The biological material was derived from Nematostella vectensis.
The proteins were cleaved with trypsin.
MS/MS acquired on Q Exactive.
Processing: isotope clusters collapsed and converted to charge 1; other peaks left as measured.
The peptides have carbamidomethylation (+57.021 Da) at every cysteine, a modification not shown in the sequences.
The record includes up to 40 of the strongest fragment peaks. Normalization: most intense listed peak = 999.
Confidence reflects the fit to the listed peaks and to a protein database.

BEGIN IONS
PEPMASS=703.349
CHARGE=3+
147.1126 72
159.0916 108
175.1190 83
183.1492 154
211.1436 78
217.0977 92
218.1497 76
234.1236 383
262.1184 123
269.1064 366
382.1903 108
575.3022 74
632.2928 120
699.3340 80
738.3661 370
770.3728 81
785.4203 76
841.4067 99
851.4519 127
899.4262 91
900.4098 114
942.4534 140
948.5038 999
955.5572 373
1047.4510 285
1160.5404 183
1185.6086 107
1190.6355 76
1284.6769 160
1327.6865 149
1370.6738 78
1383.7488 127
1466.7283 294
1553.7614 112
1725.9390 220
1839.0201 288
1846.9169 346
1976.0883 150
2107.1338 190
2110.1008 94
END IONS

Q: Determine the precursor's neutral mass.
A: 2107.025 Da, the result of (m/z minus 1.00728) times 3.

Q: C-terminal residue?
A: Residue: lysine (K).

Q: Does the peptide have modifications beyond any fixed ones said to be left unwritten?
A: No modifications to list.

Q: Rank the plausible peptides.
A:
  NFDFEKHELPIYEEVAK, probability 0.99

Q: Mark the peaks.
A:
- y1, 147.11
- y2, 218.15
- y5, 575.30
- y6, 738.37
- y7, 851.45
- y8, 948.50
- y10, 1190.64
- y11, 1327.69
- y15, 1846.92
- b2, 262.12
- b8, 1047.45
- b9, 1160.54
- b11, 1370.67
- a2, 234.12
- int LP-CO, 183.15
- int LP, 211.14
- int PIYEE, 632.29

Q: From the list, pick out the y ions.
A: y1, y2, y5, y6, y7, y8, y10, y11 and y15.

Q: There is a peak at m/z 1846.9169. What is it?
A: m/z: 1846.9169 | Ion: y15 | Description: the last 15 residues (DFEKHELPIYEEVAK), charge 1+

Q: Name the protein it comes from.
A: Membrane palmitoylated protein 2 (NEMVEDRAFT_v1g116416, A7SFE0), residues 287 to 303.